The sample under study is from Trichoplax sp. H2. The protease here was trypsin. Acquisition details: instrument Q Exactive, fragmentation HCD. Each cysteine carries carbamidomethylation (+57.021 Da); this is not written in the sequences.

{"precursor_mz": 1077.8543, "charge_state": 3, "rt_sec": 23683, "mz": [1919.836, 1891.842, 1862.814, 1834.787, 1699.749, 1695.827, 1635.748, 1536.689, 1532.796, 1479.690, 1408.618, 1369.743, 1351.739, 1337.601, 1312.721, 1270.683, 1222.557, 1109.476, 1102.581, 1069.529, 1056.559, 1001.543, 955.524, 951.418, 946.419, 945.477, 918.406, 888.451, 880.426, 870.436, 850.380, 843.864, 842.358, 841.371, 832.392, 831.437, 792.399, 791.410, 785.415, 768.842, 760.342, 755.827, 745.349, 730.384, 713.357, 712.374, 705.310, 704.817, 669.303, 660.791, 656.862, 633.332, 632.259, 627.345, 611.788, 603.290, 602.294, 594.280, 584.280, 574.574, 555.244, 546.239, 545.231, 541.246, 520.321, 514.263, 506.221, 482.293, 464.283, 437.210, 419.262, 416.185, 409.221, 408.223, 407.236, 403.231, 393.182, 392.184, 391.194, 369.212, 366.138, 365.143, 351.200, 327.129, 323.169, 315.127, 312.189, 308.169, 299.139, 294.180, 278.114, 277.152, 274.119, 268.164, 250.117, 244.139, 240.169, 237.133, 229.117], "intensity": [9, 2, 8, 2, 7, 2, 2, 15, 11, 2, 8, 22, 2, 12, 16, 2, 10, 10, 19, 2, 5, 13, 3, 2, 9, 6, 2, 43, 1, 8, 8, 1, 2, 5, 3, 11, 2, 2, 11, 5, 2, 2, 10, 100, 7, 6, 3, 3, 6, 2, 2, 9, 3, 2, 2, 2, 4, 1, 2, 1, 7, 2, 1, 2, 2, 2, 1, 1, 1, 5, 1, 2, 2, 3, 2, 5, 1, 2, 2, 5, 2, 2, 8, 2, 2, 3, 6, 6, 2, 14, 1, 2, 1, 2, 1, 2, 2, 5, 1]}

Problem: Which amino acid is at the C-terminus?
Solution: The residue is lysine (K).

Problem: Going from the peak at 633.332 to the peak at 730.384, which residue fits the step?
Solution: Measured gap 97.052 versus residue mass 97.053: a match to proline (P).

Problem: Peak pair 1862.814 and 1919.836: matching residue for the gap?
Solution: The step is 57.022; glycine (G) has residue mass 57.021 and matches it.

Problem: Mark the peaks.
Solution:
730.384,y6+
888.451,y8+
1369.743,y13+
1102.581,y10+
1312.721,y12+
1536.689,b14+
294.180,y2+
1001.543,y9+
1337.601,b12+
831.437,y7+
1532.796,y14+
1222.557,b11+
1109.476,b10+
745.349,b7+
633.332,y5+
1919.836,b17+
946.419,b9+
870.436,y8-H2O+
1862.814,b16+
850.380,b15++
1408.618,b13+
1699.749,b15+
713.357,y6-NH3+
555.244,b10++
312.189,int PIT
669.303,b12++
768.842,b14++
437.210,int PPQN
369.212,int GPIT
841.371,b15-H2O++
408.223,y3+
832.392,b8+
704.817,b13++
315.127,int DAQ
632.259,b6+
365.143,int SNY
391.194,y3-NH3+
268.164,int GPI
656.862,y12++
323.169,int PPQ
760.342,b14-NH3++
584.280,int PPQNF
1351.739,y13-H2O+
244.139,b2+
660.791,b12-NH3++
1891.842,a17+
416.185,b4+
951.418,b17-H2O++
277.152,y2-NH3+
546.239,b10-H2O++
611.788,b11++
545.231,b5+
506.221,int NYLD
250.117,int NY-CO
482.293,int PITIG
278.114,int NY
229.117,int LD

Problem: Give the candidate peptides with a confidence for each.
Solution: SRGDESLSNYLDAQYYGPITIGTPPQNFK
Certainty: 99%